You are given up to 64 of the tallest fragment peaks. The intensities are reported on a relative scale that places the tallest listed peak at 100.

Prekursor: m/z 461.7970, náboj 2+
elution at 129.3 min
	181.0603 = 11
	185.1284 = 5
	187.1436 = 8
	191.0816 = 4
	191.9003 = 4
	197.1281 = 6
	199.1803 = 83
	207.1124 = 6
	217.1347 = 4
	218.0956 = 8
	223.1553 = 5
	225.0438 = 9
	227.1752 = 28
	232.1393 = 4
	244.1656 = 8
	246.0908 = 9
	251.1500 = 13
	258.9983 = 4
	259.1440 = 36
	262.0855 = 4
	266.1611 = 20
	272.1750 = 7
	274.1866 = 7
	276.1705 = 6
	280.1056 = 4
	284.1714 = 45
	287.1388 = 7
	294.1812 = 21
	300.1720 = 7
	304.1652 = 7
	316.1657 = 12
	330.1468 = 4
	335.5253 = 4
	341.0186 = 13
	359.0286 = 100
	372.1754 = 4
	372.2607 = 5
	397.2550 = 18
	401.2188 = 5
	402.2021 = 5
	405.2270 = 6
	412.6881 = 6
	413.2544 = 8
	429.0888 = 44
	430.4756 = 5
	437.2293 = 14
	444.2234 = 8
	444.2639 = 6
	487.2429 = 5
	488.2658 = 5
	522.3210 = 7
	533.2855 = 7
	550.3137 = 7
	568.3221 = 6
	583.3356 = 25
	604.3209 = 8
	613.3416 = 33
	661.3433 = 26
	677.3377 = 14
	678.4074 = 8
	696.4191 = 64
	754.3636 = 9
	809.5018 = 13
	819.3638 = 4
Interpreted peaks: y2 +HK = 284.1714 | y3 +L = 397.2550 | y4 +W = 583.3356 | y5 +L = 696.4191 | y6 +L = 809.5018 | b2 +LL = 227.1752 | y2-H2O = 266.1611 | a2 = 199.1803 | int LLW = 413.2544 | int WLH = 437.2293 | int LWLH = 550.3137
Ranked matches:
1. LLLWLHK: 99%
Modifications: none
Calculated mass: 921.5800 Da
Error: -0.6 ppm
Intensity explained: 36%
Bonds covered: 5 of 6
Protein's organism: Chlorobaculum tepidum
Observed mass: 921.579 Da
Residues whose order the peaks leave open: H6-K7

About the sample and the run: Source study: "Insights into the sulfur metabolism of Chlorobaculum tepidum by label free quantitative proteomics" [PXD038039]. Sample origin: Chlorobaculum tepidum TLS. The sample: material: whole cell lysate; time: 40 hours post incubation. The proteins had been digested by trypsin. Ion dissociation was performed by HCD.